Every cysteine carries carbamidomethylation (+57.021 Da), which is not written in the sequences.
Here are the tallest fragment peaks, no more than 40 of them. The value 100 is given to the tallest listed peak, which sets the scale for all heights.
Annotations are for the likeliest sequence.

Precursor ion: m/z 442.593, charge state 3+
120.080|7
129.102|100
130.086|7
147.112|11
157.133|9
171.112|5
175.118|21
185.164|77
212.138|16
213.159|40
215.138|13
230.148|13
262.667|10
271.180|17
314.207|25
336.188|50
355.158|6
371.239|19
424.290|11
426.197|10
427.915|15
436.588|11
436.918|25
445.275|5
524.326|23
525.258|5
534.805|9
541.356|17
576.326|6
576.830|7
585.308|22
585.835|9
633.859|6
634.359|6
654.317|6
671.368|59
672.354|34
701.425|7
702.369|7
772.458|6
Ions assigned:
175.118	y1 +R
541.356	y4 +PLR
271.180	y4^2
371.239	y6^2 +SL
534.805	y9^2 +PTE
576.326	b10^2
524.326	y4-NH3
262.667	y4-NH3^2
654.317	b6-H2O
436.588	prec-H2O^3
436.918	prec-NH3^3
576.830	b10^2 13C
Matches:
1. RTPTESLPLRR [90%]
Modified residues: none | Chemical formula: C56H100N20O17 | Monoisotopic mass: 1324.7575 Da | Explained intensity: 23% | Backbone bonds with an ion: 4 of 10 | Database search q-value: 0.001 | From protein: Phosphoacetylglucosamine mutase (pgm-3, Q19680) | Species: Caenorhabditis elegans | Precursor neutral mass: 1324.757 Da

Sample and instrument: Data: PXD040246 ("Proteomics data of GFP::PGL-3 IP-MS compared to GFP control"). Species sampled: Caenorhabditis elegans. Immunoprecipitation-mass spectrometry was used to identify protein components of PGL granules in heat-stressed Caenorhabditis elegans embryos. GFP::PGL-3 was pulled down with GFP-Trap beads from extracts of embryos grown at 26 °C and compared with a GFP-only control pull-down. Sample details: material: embryos; treatment: heat stress (26 °C); extract: GFP-Trap immunoprecipitation. The proteins underwent trypsin digestion. MS/MS on Orbitrap Exploris 480, fragmentation by HCD.